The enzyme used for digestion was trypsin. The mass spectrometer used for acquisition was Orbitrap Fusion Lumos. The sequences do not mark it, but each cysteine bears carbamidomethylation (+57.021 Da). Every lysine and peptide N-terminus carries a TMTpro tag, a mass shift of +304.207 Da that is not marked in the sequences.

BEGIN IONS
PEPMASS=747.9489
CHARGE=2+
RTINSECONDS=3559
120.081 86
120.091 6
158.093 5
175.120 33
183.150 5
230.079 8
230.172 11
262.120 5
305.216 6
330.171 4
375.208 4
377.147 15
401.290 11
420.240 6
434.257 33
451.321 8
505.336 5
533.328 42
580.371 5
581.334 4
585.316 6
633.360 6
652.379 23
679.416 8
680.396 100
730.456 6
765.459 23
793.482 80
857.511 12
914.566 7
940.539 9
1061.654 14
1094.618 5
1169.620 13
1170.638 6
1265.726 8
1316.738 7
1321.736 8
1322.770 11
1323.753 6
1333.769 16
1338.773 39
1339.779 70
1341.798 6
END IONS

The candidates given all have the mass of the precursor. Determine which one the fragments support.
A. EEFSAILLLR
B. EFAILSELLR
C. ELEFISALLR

Pick B, EFAILSELLR. A count of matched b and y ions gives 5 for A, 9 for B and 5 for C.

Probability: 0.99
What each peak is:
y1+	175.120
y3+	401.290
y6+	730.456
y8+	914.566
y9+	1061.654
b1+	434.257
b2+	581.334
b3+	652.379
b4+	765.459
b7+	1094.618
y1-NH3+	158.093
int LSE	330.171
immonium F	120.081
tag ion	305.216